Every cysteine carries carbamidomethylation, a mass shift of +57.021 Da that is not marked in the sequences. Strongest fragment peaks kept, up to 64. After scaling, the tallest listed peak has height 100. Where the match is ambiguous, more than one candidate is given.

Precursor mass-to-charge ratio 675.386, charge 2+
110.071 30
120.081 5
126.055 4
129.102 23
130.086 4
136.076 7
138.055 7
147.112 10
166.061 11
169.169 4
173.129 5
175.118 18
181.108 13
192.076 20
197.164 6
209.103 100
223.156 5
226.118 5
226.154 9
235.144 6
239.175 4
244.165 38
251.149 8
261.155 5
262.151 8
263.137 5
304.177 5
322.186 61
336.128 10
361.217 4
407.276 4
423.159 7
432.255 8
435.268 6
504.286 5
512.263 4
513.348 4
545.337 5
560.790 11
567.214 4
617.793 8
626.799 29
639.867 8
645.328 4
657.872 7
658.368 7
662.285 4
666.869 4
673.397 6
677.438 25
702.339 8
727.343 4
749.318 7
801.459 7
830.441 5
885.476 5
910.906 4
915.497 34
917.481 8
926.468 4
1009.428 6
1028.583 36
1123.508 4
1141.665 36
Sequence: AHLINQQIAVSR (prob. 99%)
Modifications: none; Explained intensity: 53%; Backbone bonds with an ion: 11 of 11; Protein match: DNA-binding protein SATB2 (SATB2, Q9UPW6); Stretches of unproven order: none
Fragment matches: 209.103 -> b2, 322.186 -> b3, 1028.583 -> y9, 1141.665 -> y10, 915.497 -> y8, 110.071 -> immonium H, 175.118 -> y1, 181.108 -> a2, 262.151 -> y2, 251.149 -> internal HL, 639.867 -> y11²⁺, 432.255 -> y4, 801.459 -> y7, 435.268 -> b4, 673.397 -> y6, 223.156 -> internal HL-CO, 545.337 -> y5, 304.177 -> b3-H2O, 361.217 -> y3, 407.276 -> a4, 666.869 -> precursor-NH3²⁺

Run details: The analysed material came from Homo sapiens. Experimental condition: strain: K562; treatment: none (nuclear proteome); extract: nuclear extract, FASP digest; method: label-free, SAX fractionation; fraction: SAX pH 11. Note that fragmentation was by HCD.